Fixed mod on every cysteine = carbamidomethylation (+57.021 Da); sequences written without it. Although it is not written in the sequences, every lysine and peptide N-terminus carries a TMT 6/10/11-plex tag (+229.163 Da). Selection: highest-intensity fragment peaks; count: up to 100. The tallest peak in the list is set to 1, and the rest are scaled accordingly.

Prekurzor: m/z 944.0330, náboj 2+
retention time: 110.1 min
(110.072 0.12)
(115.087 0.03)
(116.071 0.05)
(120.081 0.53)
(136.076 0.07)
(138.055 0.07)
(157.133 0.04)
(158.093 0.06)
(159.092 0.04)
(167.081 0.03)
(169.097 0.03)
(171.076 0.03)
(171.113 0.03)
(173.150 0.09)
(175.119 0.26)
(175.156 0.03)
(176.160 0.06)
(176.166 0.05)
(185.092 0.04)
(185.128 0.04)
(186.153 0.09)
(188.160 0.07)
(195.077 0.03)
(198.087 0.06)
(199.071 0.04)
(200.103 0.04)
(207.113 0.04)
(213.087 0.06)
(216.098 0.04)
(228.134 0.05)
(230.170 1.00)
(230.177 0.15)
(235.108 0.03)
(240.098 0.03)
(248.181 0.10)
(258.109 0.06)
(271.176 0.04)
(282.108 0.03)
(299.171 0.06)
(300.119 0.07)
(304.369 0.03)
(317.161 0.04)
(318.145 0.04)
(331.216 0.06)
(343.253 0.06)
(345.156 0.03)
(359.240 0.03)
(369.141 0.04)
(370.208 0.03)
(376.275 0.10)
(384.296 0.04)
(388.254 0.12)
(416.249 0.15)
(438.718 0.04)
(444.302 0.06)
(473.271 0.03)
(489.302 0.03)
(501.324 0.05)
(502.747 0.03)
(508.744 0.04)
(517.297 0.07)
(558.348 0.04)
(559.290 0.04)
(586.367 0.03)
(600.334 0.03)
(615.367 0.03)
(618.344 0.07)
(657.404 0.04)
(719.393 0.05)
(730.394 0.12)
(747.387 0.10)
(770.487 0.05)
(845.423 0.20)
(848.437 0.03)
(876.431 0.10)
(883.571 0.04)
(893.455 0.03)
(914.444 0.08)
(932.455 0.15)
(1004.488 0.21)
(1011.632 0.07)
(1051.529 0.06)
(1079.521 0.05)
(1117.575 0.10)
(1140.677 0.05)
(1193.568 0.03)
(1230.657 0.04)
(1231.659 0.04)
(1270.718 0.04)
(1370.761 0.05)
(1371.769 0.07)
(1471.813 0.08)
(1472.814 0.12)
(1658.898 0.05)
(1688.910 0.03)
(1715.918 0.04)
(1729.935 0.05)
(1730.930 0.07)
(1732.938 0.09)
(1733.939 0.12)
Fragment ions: 175.119 y1, 359.240 y3, 586.367 y5, 657.404 y6, 770.487 y7, 883.571 y8, 1011.632 y9, 1140.677 y10, 1370.761 y12, 1471.813 y13, 416.249 b1, 517.297 b2, 618.344 b3, 747.387 b4, 876.431 b5, 1004.488 b6, 1117.575 b7, 1230.657 b8, 158.093 y1-NH3, 271.176 y2-NH3, 600.334 b3-H2O, 388.254 a1, 489.302 a2, 719.393 a4, 848.437 a5, 299.171 int. AVQ, 370.208 int. AVQA, 159.092 immonium W, 230.170 tag ion, 1231.659 b8 13C, 1371.769 y12 13C, 1472.814 y13 13C
Sequence: WTTEEQLLAVQAIR
Chance of being right: 99%
Formula: C82[13C]4H140N21[15N]O25
Precursor error: +2.6 ppm
Share of listed intensity explained: 43%
From protein: REST corepressor 1 (RCOR1, Q9UKL0)
Measured neutral mass: 1886.051 Da
Order not fixed by the main ion series: V10-Q11, A12-I13

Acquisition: The sample was prepared from Homo sapiens. Conditions of this sample: run type: fraction series; material: cells; fraction: 5. The proteins were cleaved with trypsin. Instrument: Q Exactive HF (fragmentation by HCD).